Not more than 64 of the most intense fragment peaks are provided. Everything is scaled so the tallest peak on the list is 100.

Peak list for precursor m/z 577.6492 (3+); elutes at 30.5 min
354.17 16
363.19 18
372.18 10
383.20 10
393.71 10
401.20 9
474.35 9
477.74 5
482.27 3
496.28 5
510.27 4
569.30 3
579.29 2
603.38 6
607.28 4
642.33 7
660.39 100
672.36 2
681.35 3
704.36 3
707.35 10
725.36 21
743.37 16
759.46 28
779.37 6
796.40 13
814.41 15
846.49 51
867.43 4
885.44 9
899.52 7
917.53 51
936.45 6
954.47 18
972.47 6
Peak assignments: 603.38 y5 | 660.39 y6 +G | 759.46 y7 +V | 846.49 y8 +S | 917.53 y9 +A | 642.33 b5 | 743.37 b6 +T | 372.18 b6++ | 814.41 b7 +A | 885.44 b8 +A | 972.47 b9 +S | 899.52 y9-H2O | 510.27 b4-H2O | 725.36 b6-H2O | 363.19 b6-H2O++ | 796.40 b7-H2O | 867.43 b8-H2O | 954.47 b9-H2O | 477.74 b9-H2O++
Candidates, best first:
1. ENVK[Carbamidomethyl]NTAASVGEITLK (prob. 30%)
2. E[Carbamidomethyl]NVKNTAASVGEITLK (prob. 5%)

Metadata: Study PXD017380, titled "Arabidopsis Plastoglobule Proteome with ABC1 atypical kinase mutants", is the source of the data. The sample was prepared from Arabidopsis thaliana. The sample: strain: Col-0; time: 2.5 weeks growth; medium: soil, 16 hour photoperiod. The sample was digested using trypsin. Data were collected on Q Exactive.